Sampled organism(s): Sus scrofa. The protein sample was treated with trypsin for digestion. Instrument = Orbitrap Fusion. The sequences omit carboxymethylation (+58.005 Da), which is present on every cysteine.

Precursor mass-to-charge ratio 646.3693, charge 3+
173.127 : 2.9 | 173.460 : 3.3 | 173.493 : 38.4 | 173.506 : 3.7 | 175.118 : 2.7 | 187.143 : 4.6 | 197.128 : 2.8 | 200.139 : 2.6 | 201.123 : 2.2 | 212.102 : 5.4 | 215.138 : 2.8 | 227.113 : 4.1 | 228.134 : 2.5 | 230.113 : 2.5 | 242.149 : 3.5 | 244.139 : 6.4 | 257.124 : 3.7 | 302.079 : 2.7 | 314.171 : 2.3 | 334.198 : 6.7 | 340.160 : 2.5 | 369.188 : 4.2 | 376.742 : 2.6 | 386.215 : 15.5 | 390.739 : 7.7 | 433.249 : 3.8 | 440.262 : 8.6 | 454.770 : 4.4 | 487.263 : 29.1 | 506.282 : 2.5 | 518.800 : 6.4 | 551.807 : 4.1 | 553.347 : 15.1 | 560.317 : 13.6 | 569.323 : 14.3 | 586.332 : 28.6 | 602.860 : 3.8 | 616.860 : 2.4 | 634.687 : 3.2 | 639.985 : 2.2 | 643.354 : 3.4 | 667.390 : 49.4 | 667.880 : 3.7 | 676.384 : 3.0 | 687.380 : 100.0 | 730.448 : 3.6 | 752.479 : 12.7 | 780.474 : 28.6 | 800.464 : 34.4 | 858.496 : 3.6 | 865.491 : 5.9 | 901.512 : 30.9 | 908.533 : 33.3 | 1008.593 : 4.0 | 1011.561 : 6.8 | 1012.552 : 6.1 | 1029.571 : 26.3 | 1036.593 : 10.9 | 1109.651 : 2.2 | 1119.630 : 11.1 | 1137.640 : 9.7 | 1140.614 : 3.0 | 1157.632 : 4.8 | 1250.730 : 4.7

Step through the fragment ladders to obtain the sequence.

Precursor m/z 646.3693 at 3+ works out to 1936.086 Da neutral mass.

y ions read from the C-terminal end; the starting point is water plus a proton (19.018):
y1 175.118: +156.100 = R
y3 386.215: +211.097 = a mass that would fit N + P
y4 487.263: +101.048 = T
y5 586.332: +99.069 = V
y6 687.380: +101.048 = T
y7 800.464: +113.084 = L/I
y8 901.512: +101.048 = T
y9 1029.571: +128.059 = Q
y10 1157.632: +128.061 = Q
Step from the last y ion to MH+: 779.46 = a gap, not read here

From a start of one proton (1.007), the b ions read from the N-terminal end:
b2 244.139: +243.132 = a mass that would fit D + K, or R + S
b4 440.262: +196.123 = a mass that would fit P + V
b5 553.347: +113.085 = L/I
b6 667.390: +114.043 = N
b7 780.474: +113.084 = L/I
b8 908.533: +128.059 = Q
b9 1036.593: +128.060 = Q
b10 1137.640: +101.047 = T
b11 1250.730: +113.090 = L/I

These steps get as far as [243.132 Da][196.123 Da]LNLQQTLTVT[211.097 Da]R, leaving the gaps open. L = Leu or Ile.

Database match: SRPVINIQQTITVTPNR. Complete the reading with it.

SR weighs 243.133, for the gap of 243.132.
PV weighs 196.121, for the gap of 196.123.
PN weighs 211.096, for the gap of 211.097.
Its calculated mass is 1936.085 Da, and the precursor gives 1936.086.

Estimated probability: 0.99
Interpreted peaks:
175.12 → y1
386.22 → y3
487.26 → y4
586.33 → y5
687.38 → y6
800.46 → y7
901.51 → y8
1029.57 → y9
1157.63 → y10
244.14 → b2
440.26 → b4
553.35 → b5
667.39 → b6
334.20 → b6^2
780.47 → b7
390.74 → b7^2
908.53 → b8
454.77 → b8^2
1036.59 → b9
518.80 → b9^2
1137.64 → b10
569.32 → b10^2
1250.73 → b11
676.38 → b12^2
369.19 → y3-NH3
1011.56 → y9-H2O
1012.55 → y9-NH3
506.28 → y9-H2O^2
227.11 → b2-NH3
1119.63 → b10-H2O
560.32 → b10-H2O^2
616.86 → b11-H2O^2
667.88 → b12-NH3^2
752.48 → a7
1008.59 → a9
1109.65 → a10
173.13 → int(TV-CO)
187.14 → int(TI-CO)
197.13 → int(PV)
200.14 → int(IN-CO)
201.12 → int(TV)
212.10 → int(PN)
215.14 → int(TI)
228.13 → int(IN)
230.11 → int(QT)
242.15 → int(IQ)
257.12 → int(QQ)